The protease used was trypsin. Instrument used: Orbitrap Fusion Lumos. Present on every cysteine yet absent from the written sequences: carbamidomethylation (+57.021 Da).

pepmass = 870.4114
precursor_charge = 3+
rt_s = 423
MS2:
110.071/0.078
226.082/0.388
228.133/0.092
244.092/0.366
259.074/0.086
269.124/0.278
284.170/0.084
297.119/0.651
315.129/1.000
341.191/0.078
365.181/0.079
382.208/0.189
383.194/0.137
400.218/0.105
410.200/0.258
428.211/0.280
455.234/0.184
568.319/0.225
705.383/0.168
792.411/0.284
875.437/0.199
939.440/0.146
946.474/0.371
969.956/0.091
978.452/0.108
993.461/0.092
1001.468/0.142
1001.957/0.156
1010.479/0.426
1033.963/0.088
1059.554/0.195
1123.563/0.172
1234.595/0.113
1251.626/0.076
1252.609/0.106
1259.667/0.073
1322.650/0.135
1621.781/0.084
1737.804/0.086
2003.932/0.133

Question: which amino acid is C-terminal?
It is lysine (K).

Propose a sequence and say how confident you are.
ENALVQM(ox)ADGNQAQLAM(ox)SHLNGHK 0.99

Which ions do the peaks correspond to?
[(110.071, "imm(H)"), (226.082, "b2-H2O"), (228.133, "int VQ"), (244.092, "b2"), (284.170, "y2"), (297.119, "b3-H2O"), (315.129, "b3"), (341.191, "y3"), (400.218, "a4"), (410.200, "b4-H2O"), (428.211, "b4"), (455.234, "y4"), (568.319, "y5"), (705.383, "y6"), (792.411, "y7"), (939.440, "y8"), (993.461, "y9-NH3"), (1010.479, "y9"), (1123.563, "y10"), (1234.595, "y11-NH3"), (1251.626, "y11"), (1322.650, "y12"), (1621.781, "y15")]

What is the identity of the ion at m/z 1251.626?
That peak, m/z 1251.626, is y11: the last 11 residues (QLAMSHLNGHK), charge 1+.

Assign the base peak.
m/z 315.129, ion b3, the first 3 residues (ENA), charge 1+.